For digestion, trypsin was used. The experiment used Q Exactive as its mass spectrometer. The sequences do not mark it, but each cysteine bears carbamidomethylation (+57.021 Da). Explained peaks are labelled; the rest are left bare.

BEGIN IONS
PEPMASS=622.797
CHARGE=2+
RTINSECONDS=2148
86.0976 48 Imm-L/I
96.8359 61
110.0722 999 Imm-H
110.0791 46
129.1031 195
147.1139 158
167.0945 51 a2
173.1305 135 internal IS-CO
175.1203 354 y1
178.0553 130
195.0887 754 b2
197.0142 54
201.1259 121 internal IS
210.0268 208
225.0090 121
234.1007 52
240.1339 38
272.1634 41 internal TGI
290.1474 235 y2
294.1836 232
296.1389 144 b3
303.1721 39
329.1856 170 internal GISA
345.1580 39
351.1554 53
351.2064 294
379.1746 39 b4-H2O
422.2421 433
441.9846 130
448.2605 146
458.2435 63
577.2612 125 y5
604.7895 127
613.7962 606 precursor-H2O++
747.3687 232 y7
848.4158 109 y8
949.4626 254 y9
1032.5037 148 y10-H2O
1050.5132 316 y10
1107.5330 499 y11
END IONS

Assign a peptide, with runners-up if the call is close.
HGTTTGISAEDR, high

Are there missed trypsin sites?
Count: 0.

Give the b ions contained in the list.
b2 and b3.